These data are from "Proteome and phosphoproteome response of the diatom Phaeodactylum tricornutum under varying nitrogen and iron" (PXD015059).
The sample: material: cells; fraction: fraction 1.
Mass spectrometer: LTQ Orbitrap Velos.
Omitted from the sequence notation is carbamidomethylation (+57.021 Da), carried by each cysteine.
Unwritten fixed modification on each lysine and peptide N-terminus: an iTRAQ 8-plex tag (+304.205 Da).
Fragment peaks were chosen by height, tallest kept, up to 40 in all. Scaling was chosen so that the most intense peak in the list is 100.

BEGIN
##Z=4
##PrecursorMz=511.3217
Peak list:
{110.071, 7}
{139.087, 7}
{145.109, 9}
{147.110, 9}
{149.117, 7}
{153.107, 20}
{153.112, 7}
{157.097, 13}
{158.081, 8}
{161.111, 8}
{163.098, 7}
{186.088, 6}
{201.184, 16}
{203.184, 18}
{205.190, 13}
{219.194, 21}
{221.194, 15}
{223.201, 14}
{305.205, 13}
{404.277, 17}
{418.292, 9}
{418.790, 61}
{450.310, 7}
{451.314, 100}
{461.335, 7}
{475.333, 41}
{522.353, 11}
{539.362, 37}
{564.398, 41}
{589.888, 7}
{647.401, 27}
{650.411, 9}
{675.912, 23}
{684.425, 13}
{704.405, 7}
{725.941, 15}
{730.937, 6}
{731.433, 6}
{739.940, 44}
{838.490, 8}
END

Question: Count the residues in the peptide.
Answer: 10 amino acid residues.

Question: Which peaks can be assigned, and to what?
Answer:
| m/z | ion |
|---|---|
| 451.31 | y1 |
| 564.40 | y2 |
| 404.28 | b1 |
| 418.79 | b2²⁺ |
| 475.33 | b3²⁺ |
| 539.36 | b4²⁺ |
| 589.89 | b5²⁺ |
| 647.40 | b6²⁺ |
| 675.91 | b7²⁺ |
| 739.94 | b8²⁺ |
| 730.94 | b8-H2O²⁺ |
| 731.43 | b8-NH3²⁺ |
| 186.09 | GQ internal |

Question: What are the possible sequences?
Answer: VKLQTDGQLK
Conf.: secure, 99%

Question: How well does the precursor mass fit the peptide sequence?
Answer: Calc. m/z 511.3239, error -4.2 ppm.

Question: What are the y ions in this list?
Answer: y1 and y2.

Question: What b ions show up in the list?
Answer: b1, b2, b3, b4, b5, b6, b7 and b8.

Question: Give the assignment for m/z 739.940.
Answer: The signal at m/z 739.940 is annotated b8²⁺: the first 8 residues (VKLQTDGQ), charge 2+.